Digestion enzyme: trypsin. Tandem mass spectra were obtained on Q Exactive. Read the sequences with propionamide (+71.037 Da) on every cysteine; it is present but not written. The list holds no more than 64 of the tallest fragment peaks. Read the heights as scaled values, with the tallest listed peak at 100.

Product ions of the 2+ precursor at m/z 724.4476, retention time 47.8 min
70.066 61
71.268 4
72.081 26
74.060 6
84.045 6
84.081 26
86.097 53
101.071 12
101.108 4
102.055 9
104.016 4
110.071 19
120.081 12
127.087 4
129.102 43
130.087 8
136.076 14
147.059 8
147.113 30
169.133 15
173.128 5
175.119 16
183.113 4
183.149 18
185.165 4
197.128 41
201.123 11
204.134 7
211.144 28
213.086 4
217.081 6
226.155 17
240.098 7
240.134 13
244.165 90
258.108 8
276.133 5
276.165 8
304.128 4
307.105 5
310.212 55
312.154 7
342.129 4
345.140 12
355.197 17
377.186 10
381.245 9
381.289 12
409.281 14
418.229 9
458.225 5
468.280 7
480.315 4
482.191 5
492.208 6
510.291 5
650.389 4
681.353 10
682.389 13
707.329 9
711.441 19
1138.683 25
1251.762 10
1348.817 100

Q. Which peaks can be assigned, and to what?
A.
  147.11 y1
  244.17 y2
  711.44 y6
  1138.68 y10
  1251.76 y11
  1348.82 y12
  197.13 b2
  310.21 b3
  409.28 b4
  480.32 b5
  129.10 y1-H2O
  130.09 y1-NH3
  226.16 y2-H2O
  355.20 y3-H2O
  169.13 a2
  183.15 PL-CO internal
  211.14 PL internal
  468.28 EKPL internal
  510.29 PLVAE internal
  70.07 imm P
  72.08 imm V
  84.05 imm E-H2O
  84.08 imm K-NH3
  86.10 imm L/I
  101.11 imm K
  102.06 imm E

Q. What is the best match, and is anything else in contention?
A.
1) VPLVAEKPLKEPK 99%

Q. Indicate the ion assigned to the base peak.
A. The peak at m/z 1348.817 belongs to y12, i.e. the last 12 residues (PLVAEKPLKEPK), charge 1+.